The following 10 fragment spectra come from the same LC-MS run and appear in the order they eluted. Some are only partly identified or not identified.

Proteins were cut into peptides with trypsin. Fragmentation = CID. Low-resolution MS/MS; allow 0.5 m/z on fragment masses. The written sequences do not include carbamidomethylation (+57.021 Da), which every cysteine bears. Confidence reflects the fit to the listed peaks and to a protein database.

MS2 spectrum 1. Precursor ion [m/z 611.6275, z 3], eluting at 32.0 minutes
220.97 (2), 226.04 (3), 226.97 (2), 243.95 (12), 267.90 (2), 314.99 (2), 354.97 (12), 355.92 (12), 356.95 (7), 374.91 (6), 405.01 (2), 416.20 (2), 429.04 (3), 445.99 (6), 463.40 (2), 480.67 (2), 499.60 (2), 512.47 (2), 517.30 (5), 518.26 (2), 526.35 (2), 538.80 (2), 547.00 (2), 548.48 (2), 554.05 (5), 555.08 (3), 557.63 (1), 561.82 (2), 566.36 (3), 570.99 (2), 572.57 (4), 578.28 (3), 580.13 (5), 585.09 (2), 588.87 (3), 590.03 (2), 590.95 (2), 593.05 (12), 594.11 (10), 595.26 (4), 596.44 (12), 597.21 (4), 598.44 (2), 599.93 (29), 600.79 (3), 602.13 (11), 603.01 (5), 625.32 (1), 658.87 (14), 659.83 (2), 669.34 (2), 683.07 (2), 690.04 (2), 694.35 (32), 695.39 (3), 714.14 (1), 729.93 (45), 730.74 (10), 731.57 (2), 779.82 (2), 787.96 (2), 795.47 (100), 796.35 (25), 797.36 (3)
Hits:
1. DQMAATEQ(deam)DKTPLQQK: toss-up, 55%
2. DQMAATEQDKTPLQ(deam)QK: long shot, 20%
3. DQMAATEQDKTPLQQ(deam)K: long shot, 5%
Localization is not certain.
Observed mass: 1831.861 Da
Identified fragments for the first candidate: {"226.04": "b2-H2O", "243.95": "b2", "374.91": "b3", "429.04": "b4-NH3", "445.99": "b4", "602.13": "b11-NH3^2 or b11-H2O^2", "658.87": "y11^2", "694.35": "y12^2", "729.93": "y13^2", "779.82": "b14^2", "795.47": "y14^2"}

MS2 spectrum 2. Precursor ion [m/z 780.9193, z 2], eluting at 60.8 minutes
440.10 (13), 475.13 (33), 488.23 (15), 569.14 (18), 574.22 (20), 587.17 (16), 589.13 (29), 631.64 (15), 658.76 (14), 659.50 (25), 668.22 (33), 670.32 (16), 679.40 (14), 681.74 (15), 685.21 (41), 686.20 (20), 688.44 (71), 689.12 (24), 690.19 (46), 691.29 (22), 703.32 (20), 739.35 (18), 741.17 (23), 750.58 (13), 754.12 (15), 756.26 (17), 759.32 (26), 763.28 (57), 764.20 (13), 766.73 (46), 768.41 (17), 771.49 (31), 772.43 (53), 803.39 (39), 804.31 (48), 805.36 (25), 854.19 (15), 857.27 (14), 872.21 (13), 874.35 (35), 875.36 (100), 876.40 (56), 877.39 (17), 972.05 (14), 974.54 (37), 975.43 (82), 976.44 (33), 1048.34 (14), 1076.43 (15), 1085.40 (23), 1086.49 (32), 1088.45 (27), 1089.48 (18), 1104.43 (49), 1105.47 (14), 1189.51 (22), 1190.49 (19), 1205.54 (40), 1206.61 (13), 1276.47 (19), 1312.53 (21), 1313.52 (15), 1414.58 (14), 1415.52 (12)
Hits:
1. LAWTNVATEVQVTK isolated at M+1: toss-up, 55%
2. LAWTN(deam)VATEVQVTK: long shot, 30%
Observed mass: 1559.824 Da (M+1 peak)
Identified fragments for the first candidate: {"475.13": "y4", "569.14": "b5-NH3", "574.22": "y5", "668.22": "b6-NH3", "685.21": "b6", "686.20": "b6+i", "688.44": "y12^2", "703.32": "y6", "739.35": "b7-NH3", "756.26": "b7", "771.49": "precursor-H2O^2", "804.31": "y7", "805.36": "y7+i", "857.27": "b8", "875.36": "y8", "876.40": "y8+i", "974.54": "y9", "1085.40": "b10", "1088.45": "y10", "1089.48": "y10+i", "1189.51": "y11", "1190.49": "y11+i", "1312.53": "b12", "1313.52": "b12+i"}

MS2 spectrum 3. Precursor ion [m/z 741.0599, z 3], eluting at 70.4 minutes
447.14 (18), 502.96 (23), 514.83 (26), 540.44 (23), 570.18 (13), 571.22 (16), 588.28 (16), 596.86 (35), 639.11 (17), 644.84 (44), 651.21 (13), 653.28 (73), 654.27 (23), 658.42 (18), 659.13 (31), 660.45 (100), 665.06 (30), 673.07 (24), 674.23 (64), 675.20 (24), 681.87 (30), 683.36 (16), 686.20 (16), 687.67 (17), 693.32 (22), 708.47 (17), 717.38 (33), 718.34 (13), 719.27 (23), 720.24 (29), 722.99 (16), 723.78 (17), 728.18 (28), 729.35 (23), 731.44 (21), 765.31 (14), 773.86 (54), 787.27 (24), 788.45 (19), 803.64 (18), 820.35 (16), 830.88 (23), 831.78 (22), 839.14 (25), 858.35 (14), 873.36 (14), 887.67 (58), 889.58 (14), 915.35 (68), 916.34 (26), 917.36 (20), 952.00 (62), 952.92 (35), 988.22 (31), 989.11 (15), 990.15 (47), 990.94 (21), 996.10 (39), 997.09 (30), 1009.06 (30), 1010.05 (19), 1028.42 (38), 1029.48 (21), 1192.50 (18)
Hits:
1. GHLDN(deam)ISNNLLIGAINIENGK isolated at M+1: very likely, 90%
Observed mass: 2220.158 Da (M+1 peak)
Identified fragments: {"447.14": "y4", "514.83": "y10^2", "540.44": "b10^2", "571.22": "y11^2", "596.86": "b11^2", "651.21": "b6", "653.28": "b12^2", "674.23": "y6", "675.20": "y6+i", "681.87": "b13^2", "717.38": "b14^2", "720.24": "b7-H2O", "773.86": "b15^2", "787.27": "y7", "830.88": "b16^2", "858.35": "y8", "887.67": "b17^2", "915.35": "y9", "916.34": "y9+i", "952.00": "b18^2", "1009.06": "b19^2", "1028.42": "y10", "1029.48": "y10+i", "1192.50": "b11"}

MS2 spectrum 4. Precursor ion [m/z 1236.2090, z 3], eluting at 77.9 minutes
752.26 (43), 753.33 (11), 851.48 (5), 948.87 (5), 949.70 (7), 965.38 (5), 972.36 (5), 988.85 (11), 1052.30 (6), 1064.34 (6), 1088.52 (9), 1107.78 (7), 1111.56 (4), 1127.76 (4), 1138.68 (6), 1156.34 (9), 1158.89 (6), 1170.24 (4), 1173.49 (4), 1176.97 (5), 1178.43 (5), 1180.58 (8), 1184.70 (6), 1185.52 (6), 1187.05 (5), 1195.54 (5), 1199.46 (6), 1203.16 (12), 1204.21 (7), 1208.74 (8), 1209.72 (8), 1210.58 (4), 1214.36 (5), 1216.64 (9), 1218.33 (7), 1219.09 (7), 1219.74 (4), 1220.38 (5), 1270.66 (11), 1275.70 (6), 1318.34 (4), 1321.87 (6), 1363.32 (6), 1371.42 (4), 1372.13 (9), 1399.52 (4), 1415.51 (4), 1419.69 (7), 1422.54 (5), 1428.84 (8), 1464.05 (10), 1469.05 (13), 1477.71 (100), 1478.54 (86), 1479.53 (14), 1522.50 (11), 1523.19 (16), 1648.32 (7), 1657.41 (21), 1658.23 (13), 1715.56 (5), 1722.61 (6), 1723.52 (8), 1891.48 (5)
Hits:
1. AIMMASQSLMCGHQDVMVAGGMESMSNVPYVMSR isolated at M+1: very likely, 90%
Observed mass: 3705.605 Da (M+1 peak)
Identified fragments: {"752.26": "y6", "753.33": "y6+i", "851.48": "y7", "965.38": "y8", "1064.34": "b10", "1088.52": "b21^2", "1270.66": "y11", "1321.87": "y24^2", "1399.52": "y12", "1469.05": "b28-H2O^2 or b28-NH3^2", "1477.71": "b28^2", "1657.41": "b31^2"}

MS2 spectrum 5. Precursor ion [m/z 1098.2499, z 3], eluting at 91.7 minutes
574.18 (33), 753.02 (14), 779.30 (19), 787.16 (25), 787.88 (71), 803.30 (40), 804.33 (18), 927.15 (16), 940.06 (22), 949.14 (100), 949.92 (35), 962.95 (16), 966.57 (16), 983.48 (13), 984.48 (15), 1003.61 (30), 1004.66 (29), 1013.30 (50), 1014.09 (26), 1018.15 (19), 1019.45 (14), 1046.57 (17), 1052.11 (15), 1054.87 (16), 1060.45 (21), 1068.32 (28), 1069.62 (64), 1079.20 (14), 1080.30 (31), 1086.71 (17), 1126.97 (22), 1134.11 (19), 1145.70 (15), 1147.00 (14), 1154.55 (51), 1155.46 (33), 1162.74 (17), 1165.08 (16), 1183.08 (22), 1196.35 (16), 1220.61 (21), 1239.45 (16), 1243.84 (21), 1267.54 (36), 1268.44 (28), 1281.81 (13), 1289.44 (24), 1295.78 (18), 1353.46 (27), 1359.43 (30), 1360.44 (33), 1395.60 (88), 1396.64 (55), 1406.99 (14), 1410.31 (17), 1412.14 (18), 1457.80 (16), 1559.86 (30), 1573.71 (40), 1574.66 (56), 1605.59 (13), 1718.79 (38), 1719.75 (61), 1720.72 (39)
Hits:
1. VAEEVADGGVGGILQPLIPLESGSSLTQTLNAR isolated at M+1: very likely, 85%
Observed mass: 3291.728 Da (M+1 peak)
Identified fragments: {"574.18": "y5", "803.30": "y7", "804.33": "y7+i", "940.06": "y18-H2O^2", "949.14": "y18^2", "984.48": "b11", "1003.61": "y9", "1013.30": "y19^2", "1060.45": "y20-H2O^2", "1069.62": "y20^2", "1154.55": "y22^2 or b13", "1183.08": "y23^2", "1267.54": "b14", "1268.44": "b14+i", "1295.78": "b27^2", "1359.43": "b28^2", "1395.60": "b15", "1396.64": "b15+i", "1410.31": "b29^2", "1457.80": "b30-H2O^2", "1573.71": "y15", "1718.79": "b18"}

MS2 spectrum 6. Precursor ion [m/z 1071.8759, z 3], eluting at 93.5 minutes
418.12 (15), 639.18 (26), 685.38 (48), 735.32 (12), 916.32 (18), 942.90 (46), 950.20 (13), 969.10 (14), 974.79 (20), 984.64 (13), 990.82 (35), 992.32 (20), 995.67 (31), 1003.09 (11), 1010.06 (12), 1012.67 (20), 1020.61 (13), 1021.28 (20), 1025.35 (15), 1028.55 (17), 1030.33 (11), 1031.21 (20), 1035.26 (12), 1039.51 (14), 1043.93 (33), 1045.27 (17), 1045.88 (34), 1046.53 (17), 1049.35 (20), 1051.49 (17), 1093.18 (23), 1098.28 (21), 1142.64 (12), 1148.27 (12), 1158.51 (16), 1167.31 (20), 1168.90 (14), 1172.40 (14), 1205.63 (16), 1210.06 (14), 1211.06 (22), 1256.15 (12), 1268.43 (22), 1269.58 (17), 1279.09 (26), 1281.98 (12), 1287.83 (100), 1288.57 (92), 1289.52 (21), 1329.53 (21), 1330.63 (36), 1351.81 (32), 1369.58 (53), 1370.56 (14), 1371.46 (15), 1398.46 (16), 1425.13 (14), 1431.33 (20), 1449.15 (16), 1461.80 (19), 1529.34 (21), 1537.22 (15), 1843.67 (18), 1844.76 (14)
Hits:
1. SIYFQPPSFYVSAQDLPNIEN(deam)GGVAVLTGK isolated at M+1: very likely, 85%
Observed mass: 3212.606 Da (M+1 peak)
Identified fragments: {"418.12": "y4", "639.18": "b5", "685.38": "y14^2", "916.32": "y10", "942.90": "y19^2", "992.32": "y20^2", "1039.51": "a9", "1045.27": "y11", "1049.35": "b9-H2O", "1158.51": "y12", "1287.83": "y25^2", "1329.53": "b11", "1351.81": "y26^2", "1369.58": "y14", "1370.56": "y14+i", "1398.46": "b26^2 or b12-H2O", "1425.13": "y27^2", "1843.67": "b16", "1844.76": "b16+i"}

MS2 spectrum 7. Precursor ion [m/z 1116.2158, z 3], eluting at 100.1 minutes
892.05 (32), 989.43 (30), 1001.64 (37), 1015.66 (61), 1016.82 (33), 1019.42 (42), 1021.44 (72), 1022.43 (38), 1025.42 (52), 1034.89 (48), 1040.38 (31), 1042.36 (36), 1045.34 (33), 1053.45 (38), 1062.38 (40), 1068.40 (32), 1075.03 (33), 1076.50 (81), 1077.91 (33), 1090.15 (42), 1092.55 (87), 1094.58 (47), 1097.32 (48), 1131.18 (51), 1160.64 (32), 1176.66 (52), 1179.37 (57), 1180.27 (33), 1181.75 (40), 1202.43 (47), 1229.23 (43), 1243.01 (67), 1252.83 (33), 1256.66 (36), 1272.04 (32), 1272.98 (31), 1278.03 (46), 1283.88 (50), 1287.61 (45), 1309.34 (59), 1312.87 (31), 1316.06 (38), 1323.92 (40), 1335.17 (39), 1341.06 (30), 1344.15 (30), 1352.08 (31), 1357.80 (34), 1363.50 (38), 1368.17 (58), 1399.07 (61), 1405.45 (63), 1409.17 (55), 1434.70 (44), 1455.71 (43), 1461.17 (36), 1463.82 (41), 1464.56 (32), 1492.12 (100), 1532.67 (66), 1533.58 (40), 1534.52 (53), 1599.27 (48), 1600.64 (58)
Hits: unassigned
Observed mass: 3345.626 Da

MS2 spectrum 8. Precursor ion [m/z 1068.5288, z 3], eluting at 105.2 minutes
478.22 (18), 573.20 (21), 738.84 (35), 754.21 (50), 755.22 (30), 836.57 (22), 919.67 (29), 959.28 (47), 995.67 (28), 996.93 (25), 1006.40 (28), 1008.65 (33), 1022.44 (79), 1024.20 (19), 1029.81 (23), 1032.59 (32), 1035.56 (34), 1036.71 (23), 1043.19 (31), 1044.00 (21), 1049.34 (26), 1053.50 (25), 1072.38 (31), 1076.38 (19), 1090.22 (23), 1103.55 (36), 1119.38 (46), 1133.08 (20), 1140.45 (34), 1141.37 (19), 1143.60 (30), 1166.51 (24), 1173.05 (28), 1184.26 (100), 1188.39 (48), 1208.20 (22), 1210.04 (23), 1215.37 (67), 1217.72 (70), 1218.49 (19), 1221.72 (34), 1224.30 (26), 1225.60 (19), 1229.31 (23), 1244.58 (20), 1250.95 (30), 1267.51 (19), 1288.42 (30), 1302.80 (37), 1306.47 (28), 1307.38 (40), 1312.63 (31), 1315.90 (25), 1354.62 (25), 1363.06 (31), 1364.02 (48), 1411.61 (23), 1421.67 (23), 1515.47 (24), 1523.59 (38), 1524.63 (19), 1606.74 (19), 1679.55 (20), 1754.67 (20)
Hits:
1. LVGVGPEALGLQ(deam)EFLDGGYFSGELYLDESK: likely, 80%
Observed mass: 3202.565 Da
Identified fragments: {"478.22": "y4", "573.20": "y5-H2O", "754.21": "y6 or b15-H2O^2", "836.57": "b9", "959.28": "b19^2", "1006.40": "b11", "1032.59": "b20^2", "1053.50": "y9", "1076.38": "b21^2", "1140.45": "y10", "1141.37": "y10+i", "1184.26": "y21^2", "1225.60": "b24^2", "1307.38": "b25^2", "1354.62": "b26-H2O^2", "1364.02": "b26^2", "1411.61": "b14", "1421.67": "b27^2", "1679.55": "y15"}

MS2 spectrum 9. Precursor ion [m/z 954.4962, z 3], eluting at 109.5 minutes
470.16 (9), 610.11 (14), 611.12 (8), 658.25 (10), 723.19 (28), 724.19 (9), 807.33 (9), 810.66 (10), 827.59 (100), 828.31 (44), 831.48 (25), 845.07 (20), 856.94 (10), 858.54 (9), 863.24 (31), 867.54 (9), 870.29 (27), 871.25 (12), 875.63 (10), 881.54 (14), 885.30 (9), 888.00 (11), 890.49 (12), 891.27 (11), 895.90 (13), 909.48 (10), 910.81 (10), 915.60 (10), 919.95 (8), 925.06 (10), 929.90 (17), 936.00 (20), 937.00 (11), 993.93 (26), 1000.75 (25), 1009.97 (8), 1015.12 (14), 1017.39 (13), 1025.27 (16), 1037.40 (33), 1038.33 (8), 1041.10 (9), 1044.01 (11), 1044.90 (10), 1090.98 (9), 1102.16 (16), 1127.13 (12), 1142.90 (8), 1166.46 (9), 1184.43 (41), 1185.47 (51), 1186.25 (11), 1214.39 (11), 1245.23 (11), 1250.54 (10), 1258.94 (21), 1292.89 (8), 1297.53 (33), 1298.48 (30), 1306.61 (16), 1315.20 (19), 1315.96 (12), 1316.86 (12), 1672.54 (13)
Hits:
1. LQGTHYSVQSDIWSMGLSLVELAIGR isolated at M+1: toss-up, 45%
Observed mass: 2860.467 Da (M+1 peak)
Identified fragments: {"658.25": "y6", "858.54": "b15-H2O^2 or a8", "867.54": "b15^2", "895.90": "b16^2", "1037.40": "y19^2", "1102.16": "b20^2", "1166.46": "b21^2", "1258.94": "b23^2 or y12", "1315.20": "b24^2"}

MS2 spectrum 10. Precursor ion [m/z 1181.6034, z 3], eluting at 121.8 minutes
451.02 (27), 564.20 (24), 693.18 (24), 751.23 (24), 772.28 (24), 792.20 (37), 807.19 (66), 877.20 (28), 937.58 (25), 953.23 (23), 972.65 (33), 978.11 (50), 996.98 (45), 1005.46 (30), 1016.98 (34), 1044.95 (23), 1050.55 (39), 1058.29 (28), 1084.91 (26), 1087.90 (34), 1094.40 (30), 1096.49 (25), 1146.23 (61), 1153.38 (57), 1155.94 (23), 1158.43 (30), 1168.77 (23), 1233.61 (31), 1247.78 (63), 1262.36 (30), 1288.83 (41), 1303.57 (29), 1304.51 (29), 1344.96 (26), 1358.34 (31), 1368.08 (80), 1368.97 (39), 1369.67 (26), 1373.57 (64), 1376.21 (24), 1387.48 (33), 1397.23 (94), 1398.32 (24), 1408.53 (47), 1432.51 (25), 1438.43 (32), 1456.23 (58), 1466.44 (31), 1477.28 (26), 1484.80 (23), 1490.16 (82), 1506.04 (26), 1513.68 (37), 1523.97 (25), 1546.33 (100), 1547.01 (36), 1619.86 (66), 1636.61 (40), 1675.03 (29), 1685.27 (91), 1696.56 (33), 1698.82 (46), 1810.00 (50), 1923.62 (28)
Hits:
1. NLIQLYAAIETSHEIILFMEYIEGGELFER isolated at M+1: long shot, 15%
2. MTHEEHHAAKTLGIGKAIAVLTSGGDAQGMNAAVR: long shot, 10%
Observed mass: 3541.788 Da (M+1 peak)
Identified fragments for the first candidate: {"451.02": "y3", "564.20": "y4", "693.18": "y5", "807.19": "y7", "953.23": "b17-H2O^2", "1044.95": "y17^2", "1303.57": "b22^2", "1368.08": "b23^2", "1490.16": "b26^2", "1546.33": "b27^2", "1619.86": "y13 or b28^2", "1810.00": "b16"}